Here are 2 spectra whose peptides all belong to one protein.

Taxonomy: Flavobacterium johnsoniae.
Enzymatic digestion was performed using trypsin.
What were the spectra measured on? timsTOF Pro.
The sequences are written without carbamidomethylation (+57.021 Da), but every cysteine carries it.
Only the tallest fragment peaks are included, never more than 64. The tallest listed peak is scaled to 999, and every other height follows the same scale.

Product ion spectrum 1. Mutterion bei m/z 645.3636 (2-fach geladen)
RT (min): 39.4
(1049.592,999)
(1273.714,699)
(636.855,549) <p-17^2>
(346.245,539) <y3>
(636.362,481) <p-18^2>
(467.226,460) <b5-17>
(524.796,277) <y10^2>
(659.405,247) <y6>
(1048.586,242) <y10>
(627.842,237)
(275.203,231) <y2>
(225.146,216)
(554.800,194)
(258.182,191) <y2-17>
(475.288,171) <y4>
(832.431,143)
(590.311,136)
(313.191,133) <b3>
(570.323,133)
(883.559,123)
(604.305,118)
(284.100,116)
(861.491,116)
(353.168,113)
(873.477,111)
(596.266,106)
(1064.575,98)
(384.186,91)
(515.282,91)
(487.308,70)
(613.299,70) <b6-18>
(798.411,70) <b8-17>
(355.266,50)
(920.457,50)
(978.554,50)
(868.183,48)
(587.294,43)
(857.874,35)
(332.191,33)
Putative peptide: QLANGFLAEAKK, near certain, 99%

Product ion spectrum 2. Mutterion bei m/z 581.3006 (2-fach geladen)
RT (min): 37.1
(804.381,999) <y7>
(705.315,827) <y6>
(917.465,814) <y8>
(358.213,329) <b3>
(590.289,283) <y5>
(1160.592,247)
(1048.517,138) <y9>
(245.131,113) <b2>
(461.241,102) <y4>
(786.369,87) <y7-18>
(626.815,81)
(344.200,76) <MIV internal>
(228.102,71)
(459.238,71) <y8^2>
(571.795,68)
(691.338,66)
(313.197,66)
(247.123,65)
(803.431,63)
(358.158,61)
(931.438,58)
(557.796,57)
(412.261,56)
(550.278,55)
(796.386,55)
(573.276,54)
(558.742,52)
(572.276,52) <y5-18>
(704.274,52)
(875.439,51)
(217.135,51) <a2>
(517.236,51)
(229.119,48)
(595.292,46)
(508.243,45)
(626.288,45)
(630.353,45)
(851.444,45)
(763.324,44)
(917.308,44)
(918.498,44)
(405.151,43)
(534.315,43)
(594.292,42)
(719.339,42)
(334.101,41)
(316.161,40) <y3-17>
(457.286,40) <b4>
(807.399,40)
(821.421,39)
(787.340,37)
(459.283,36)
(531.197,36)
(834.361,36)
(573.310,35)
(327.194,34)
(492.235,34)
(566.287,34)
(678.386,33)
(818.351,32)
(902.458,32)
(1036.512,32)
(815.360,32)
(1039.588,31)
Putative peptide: IMIVDEQTGR, near certain, 99%

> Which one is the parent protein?
Protein translocase subunit SecA (secA, A0A1M5JL05).

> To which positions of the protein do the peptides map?
QLANGFLAEAKK (344-355), IMIVDEQTGR (513-522).

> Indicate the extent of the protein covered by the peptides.
22 of the 1114 residues, or 2%.